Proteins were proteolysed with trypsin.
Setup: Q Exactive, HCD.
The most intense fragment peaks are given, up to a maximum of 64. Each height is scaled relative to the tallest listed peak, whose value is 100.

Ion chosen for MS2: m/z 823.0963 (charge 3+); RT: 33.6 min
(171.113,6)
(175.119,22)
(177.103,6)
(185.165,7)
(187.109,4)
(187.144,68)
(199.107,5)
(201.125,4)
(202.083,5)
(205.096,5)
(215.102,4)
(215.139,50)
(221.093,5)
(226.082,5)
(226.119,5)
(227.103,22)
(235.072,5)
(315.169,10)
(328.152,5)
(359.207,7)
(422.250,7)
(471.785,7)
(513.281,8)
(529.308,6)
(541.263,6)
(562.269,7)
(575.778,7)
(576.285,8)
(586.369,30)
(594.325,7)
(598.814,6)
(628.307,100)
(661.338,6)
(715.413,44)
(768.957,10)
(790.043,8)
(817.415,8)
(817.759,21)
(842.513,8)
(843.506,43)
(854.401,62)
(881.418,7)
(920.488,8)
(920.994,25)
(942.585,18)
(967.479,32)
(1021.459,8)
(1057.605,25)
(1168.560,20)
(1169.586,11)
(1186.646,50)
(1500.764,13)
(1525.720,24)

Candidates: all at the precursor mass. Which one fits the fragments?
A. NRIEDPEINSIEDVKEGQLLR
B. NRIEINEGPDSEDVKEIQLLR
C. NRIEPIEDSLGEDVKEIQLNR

Answer: A (NRIEDPEINSIEDVKEGQLLR). Matches among the b and y ions: 18 for A, 2 for B and 3 for C.

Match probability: 0.99
Labelled peaks:
- y1, 175.119
- int(DV-CO), 187.109
- int(PE-CO), 199.107
- int(SI), 201.125
- int(NS), 202.083
- int(DV), 215.102
- int(PE), 227.103
- int(INS), 315.169
- y7++, 422.250
- y8++, 471.785
- b4, 513.281
- y9++, 529.308
- b9++, 541.263
- b10-H2O++, 575.778
- b10-H2O++ M+1, 576.285
- y5, 586.369
- b5, 628.307
- y6, 715.413
- precursor-NH3+++, 817.415
- y7, 843.506
- b7, 854.401
- y16++, 920.488
- y8, 942.585
- b8, 967.479
- y9, 1057.605
- b10, 1168.560
- y10, 1186.646
- b13, 1525.720